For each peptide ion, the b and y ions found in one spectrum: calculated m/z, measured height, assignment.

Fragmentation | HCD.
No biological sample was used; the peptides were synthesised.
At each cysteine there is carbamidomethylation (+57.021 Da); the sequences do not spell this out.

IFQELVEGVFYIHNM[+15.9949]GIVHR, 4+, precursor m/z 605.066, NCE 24
175.119 3 y1
261.160 12 b2
389.218 6 b3
411.246 5 y3
468.240 17 y11³⁺
490.248 10 y8²⁺
518.261 16 b4
520.270 8 y13³⁺
546.790 18 y9²⁺
563.284 3 y14³⁺
628.322 28 y10²⁺
631.345 27 b5
701.856 100 y11²⁺
719.702 8 y18³⁺
730.413 13 b6
751.390 11 y12²⁺
768.725 6 y19³⁺
779.901 57 y13²⁺
844.422 42 y14²⁺
845.435 18 b14²⁺
893.956 8 y15²⁺
916.477 17 b8
950.499 4 y16²⁺
1015.546 6 b9

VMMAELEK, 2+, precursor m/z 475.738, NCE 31
147.113 7 y1
231.116 23 b2
276.155 12 y2
360.683 1 y6²⁺
362.157 1 b3
389.239 17 y3
426.204 1 y7²⁺
518.282 10 y4
589.319 30 y5
720.360 100 y6
851.400 38 y7

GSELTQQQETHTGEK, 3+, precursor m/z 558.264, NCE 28
145.061 21 b2
147.113 11 y1
274.103 23 b3
465.220 9 y8²⁺
529.249 17 y9²⁺
593.278 24 y10²⁺
643.802 100 y11²⁺
700.344 80 y12²⁺
764.866 39 y13²⁺
801.374 11 y7
1057.491 8 y9

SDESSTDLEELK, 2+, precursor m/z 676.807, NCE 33
147.113 45 y1
203.066 100 b2
260.197 33 y2
332.109 37 b3
389.239 14 y3
419.141 9 b4
518.282 24 y4
631.366 25 y5
633.291 6 y11²⁺
746.393 30 y6
847.441 40 y7
934.473 56 y8
1021.505 71 y9
1150.547 26 y10

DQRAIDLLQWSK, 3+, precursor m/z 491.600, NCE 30
147.113 10 y1
200.601 5 b3²⁺
234.145 19 y2
236.119 6 b4²⁺
244.093 3 b2
274.645 1 y4²⁺
292.661 1 b5²⁺
331.187 6 y5²⁺
350.175 16 b6²⁺
387.729 1 y6²⁺
400.194 13 b3
406.717 4 b7²⁺
420.224 42 y3
471.231 35 b4
548.283 56 y4
584.315 31 b5
615.354 8 y10²⁺
661.367 60 y5
679.383 1 y11²⁺
699.342 100 b6
774.451 16 y6
812.426 61 b7
889.478 21 y7
925.510 7 b8
1002.562 1 y8
1053.569 2 b9

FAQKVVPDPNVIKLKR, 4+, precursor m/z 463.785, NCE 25
175.119 3 y1
208.653 1 y3²⁺
219.113 6 b2
272.700 1 y4²⁺
287.671 5 b5²⁺
303.214 1 y2
329.242 1 y5²⁺
337.205 11 b6²⁺
347.171 2 b3
378.776 1 y6²⁺
385.732 1 b7²⁺
393.912 42 y10³⁺
416.298 1 y3
426.935 2 y11³⁺
435.798 2 y7²⁺
443.245 1 b8²⁺
475.266 5 b4
484.324 59 y8²⁺
491.771 1 b9²⁺
502.656 2 y13³⁺
541.838 8 y9²⁺
544.393 3 y4
545.342 6 y14³⁺
548.793 1 b10²⁺
569.021 16 y15³⁺
574.335 24 b5
590.364 100 y10²⁺
598.327 1 b11²⁺
639.898 4 y11²⁺
657.477 2 y5
673.403 11 b6
689.432 1 y12²⁺
753.480 1 y13²⁺
756.545 1 y6
870.588 1 y7
885.483 1 b8
967.641 2 y8
1082.668 1 y9

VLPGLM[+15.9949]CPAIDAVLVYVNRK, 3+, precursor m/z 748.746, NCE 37
147.113 15 y1
213.160 19 b2
303.214 7 y2
340.198 14 y5²⁺
389.732 12 y6²⁺
417.257 21 y3
446.274 12 y7²⁺
516.325 31 y4
679.389 100 y5
778.457 85 y6
891.541 89 y7
990.609 16 y8
1061.647 18 y9
1176.674 22 y10
1289.758 11 y11
1457.848 19 y13

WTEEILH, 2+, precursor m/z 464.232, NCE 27
156.077 100 y1
269.161 46 y2
288.134 13 b2
371.193 1 y6²⁺
382.245 15 y3
417.177 1 b3
511.287 23 y4
546.219 2 b4
640.330 52 y5
659.304 1 b5
741.378 58 y6

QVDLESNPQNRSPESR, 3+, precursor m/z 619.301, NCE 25
175.119 2 y1
228.134 13 b2
262.151 8 y2
343.161 3 b3
366.193 1 y6²⁺
423.215 2 y7²⁺
456.245 2 b4
487.244 1 y8²⁺
488.246 2 y4
535.771 38 y9²⁺
575.278 1 y5
585.288 1 b5
592.792 17 y10²⁺
636.308 100 y11²⁺
700.829 89 y12²⁺
757.371 21 y13²⁺
797.876 1 b14²⁺
814.885 96 y14²⁺
841.392 2 b15²⁺
864.419 7 y15²⁺